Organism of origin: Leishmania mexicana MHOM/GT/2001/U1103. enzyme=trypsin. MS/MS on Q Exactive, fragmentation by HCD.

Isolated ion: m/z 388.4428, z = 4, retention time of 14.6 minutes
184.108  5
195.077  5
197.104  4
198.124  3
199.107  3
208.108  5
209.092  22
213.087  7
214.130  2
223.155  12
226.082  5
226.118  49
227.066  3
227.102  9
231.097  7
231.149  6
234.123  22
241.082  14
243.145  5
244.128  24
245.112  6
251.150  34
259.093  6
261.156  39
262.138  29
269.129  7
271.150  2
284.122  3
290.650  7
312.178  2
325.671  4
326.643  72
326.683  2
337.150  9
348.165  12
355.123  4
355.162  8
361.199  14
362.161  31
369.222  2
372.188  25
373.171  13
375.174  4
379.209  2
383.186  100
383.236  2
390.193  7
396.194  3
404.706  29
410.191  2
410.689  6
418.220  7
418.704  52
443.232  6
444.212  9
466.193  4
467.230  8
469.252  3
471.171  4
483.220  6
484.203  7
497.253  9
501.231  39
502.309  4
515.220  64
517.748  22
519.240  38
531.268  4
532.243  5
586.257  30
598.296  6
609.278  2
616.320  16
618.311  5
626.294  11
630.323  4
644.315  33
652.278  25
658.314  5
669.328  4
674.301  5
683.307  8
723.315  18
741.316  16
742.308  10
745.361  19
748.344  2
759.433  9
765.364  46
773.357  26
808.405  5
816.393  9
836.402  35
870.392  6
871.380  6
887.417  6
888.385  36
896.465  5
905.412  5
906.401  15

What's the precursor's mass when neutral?
1549.742 Da = 4 × (m/z − 1.00728).

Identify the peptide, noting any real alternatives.
IHQRDDAPVEENK (confidence 0.90)

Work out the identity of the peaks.
223.155 a2
243.145 y2-H2O
244.128 y2-NH3
251.150 b2
261.156 y2
284.122 internal DAP
325.671 b5++
361.199 b3-H2O
372.188 y3-H2O
373.171 y3-NH3
379.209 b3
383.186 b6++
410.191 b7-NH3++
418.704 b7++
467.230 b8++
501.231 y4-H2O
515.220 internal QRDD
519.240 y4
618.311 y5
748.344 b6-NH3
765.364 b6
808.405 a7
836.402 b7

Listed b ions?
b2, b3, b5, b6, b7 and b8.

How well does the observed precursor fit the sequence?
The theoretical value, m/z 388.4444, yields a relative error of -4.1 ppm.

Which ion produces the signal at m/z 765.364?
m/z: 765.364 | Ion: b6 | Description: the first 6 residues (IHQRDD), charge 1+

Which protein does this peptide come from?
Uncharacterized protein (LMXM_08_1100, E9AMI0), residues 350 to 362.